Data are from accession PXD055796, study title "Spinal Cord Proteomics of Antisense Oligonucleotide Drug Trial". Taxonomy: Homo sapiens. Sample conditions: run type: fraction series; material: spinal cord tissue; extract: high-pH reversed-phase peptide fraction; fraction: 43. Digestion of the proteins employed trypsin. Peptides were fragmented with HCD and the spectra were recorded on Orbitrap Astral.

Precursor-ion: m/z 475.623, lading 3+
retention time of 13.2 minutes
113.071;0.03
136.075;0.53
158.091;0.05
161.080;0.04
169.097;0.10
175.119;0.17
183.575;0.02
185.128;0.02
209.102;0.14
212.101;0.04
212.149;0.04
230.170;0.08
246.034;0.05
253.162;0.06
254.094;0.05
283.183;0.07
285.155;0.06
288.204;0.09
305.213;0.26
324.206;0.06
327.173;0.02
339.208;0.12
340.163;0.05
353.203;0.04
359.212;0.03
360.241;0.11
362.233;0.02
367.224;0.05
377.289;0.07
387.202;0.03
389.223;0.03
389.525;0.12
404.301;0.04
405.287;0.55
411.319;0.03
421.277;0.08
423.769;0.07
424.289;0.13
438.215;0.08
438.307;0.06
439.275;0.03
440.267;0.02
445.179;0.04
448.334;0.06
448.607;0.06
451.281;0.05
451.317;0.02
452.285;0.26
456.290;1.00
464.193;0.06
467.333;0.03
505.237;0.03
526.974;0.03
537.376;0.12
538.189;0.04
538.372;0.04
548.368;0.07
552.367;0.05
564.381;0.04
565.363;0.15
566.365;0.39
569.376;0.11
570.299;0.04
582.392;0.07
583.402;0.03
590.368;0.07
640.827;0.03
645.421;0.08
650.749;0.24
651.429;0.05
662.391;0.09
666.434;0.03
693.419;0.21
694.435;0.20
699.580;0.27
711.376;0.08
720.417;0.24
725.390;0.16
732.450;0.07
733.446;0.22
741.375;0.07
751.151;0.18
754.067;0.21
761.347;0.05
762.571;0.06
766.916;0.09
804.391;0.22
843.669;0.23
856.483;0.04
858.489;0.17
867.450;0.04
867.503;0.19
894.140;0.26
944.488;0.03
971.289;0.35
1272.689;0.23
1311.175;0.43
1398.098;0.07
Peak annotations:
y1 +R	175.119
y2 +I	288.204
y4 +PA	456.290
y5 +L	569.376
y6 +Y	732.450
b1 +(+304.21)-F	452.285
b2 +L	565.363
b3 +Q	693.419
b4 +Y	856.483
y1-NH3	158.091
y4-NH3	439.275
a1	424.289
a2	537.376
imm Y	136.075
intact tag	305.213
Potential peptides:
1) (+304.21)-FLQYLPAIR (confidence 99%)
Molecular formula: C63[13C]7H110N14[15N]2O15; Calculated mass: 1423.8512 Da; Explained intensity: 28%; Cleavages seen: 7 of 8; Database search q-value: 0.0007; Protein's organism: Homo sapiens